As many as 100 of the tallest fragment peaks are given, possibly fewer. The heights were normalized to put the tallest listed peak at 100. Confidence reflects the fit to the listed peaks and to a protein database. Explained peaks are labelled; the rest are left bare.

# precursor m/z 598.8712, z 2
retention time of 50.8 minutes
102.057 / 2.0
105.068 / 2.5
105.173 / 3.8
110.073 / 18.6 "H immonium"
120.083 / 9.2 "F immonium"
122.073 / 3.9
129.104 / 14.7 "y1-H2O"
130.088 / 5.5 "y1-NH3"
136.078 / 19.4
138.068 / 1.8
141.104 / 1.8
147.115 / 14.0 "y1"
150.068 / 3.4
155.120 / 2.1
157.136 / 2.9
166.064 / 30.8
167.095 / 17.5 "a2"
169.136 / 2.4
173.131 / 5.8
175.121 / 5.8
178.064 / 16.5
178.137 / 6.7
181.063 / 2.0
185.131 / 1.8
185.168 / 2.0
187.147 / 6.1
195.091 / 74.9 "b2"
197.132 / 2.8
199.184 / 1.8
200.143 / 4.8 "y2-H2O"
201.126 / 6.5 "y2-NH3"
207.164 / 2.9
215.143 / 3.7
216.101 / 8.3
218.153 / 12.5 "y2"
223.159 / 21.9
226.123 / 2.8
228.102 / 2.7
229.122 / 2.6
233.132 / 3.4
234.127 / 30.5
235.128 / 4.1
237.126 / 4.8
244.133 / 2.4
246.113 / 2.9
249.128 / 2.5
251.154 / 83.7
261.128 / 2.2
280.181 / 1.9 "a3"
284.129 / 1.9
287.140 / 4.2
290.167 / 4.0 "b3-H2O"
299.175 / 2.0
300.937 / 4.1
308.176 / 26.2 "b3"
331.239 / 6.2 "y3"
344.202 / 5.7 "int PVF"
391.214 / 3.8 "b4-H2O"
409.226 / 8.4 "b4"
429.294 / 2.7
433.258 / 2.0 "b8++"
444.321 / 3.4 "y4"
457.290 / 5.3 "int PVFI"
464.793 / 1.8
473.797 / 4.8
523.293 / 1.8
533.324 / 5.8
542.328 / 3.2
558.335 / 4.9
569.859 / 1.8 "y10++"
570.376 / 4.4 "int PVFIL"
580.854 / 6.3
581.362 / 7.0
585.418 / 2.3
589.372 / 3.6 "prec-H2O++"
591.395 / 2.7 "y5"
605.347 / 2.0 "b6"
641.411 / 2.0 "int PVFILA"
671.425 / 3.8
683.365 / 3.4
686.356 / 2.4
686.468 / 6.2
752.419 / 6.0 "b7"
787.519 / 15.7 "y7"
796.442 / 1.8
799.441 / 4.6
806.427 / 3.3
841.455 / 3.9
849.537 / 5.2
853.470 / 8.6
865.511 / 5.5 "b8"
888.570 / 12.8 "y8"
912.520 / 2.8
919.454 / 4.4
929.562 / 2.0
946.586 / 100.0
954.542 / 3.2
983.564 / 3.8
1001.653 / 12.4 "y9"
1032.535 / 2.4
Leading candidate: GHLTPVFILAK at M+1
Certainty: 0.90
Also possible: n/a
Modified residues: none | Monoisotopic mass: 1194.7125 Da | Intensity explained: 37% | Bonds covered: 9 of 10
Probably co-isolated: LHPYTLLALR/2 at m/z 598.86, with y1 175.121, b2 251.154, y5 585.418, y6 686.468, y7 849.537, y8 946.586

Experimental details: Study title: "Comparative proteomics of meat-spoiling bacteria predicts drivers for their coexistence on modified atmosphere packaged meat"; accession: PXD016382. Experimental condition: material: bacterial cells; medium: meat simulation medium; time: exponential growth phase. Proteolysis: trypsin. Recorded with HCD fragmentation (instrument: Q Exactive HF-X).